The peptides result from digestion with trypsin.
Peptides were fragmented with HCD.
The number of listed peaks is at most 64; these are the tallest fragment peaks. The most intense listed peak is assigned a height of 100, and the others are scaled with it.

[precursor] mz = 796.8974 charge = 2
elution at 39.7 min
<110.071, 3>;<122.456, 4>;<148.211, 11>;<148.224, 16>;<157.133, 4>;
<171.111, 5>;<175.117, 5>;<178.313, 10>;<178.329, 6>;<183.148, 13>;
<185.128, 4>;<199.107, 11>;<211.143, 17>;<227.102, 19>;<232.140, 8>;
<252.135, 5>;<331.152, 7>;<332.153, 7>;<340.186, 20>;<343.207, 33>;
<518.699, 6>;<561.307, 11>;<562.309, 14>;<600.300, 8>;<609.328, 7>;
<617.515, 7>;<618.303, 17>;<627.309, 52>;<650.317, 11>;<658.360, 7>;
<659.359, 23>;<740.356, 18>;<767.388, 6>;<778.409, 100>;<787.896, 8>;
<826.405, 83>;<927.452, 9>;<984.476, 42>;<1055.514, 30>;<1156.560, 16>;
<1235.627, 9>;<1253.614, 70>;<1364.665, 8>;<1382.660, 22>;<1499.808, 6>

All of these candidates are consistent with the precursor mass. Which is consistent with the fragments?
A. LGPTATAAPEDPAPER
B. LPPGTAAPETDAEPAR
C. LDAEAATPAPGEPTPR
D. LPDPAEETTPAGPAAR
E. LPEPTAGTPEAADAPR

LPEPTAGTPEAADAPR, labeled E.

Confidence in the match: confident
Interpreted peaks: y8+ 826.405 | y13+ 1253.614 | y13++ 627.309 | y10+ 984.476 | y3+ 343.207 | y11+ 1055.514 | y14+ 1382.660 | b3+ 340.186 | internal PE 227.102 | y15++ 740.356 | y13-H2O++ 618.303 | b2+ 211.143 | y12+ 1156.560 | a2+ 183.148 | internal PT 199.107 | y9+ 927.452 | y14-H2O+ 1364.665 | precursor-H2O++ 787.896 | y6+ 600.300 | b6+ 609.328 | b8+ 767.388 | internal PT-CO 171.111 | y1+ 175.117